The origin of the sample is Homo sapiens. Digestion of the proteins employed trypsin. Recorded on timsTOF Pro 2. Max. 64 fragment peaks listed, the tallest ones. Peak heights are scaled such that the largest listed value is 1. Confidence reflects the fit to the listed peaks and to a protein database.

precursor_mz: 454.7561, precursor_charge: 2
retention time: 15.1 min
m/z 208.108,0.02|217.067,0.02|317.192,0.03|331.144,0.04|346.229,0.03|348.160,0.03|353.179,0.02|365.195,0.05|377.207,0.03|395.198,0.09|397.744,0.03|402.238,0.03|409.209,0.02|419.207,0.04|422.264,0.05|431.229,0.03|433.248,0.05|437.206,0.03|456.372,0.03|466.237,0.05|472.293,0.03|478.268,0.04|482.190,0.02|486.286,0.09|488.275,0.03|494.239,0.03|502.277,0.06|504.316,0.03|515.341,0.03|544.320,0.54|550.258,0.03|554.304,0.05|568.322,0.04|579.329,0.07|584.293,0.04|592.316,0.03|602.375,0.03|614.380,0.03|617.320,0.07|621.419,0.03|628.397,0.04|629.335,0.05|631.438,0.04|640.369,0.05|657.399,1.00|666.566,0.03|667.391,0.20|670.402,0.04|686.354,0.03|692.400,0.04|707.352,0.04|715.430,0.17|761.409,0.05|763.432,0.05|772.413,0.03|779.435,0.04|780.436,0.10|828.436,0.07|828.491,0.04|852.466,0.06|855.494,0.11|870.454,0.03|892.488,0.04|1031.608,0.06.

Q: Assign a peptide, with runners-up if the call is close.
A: NHLLNAAR, probability 98%

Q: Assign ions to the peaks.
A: 317.192 (y3); 431.229 (y4); 544.320 (y5); 657.399 (y6); 365.195 (b3); 478.268 (b4); 592.316 (b5); 640.369 (y6-NH3); 348.160 (b3-NH3)

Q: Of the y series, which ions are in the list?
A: y3, y4, y5 and y6.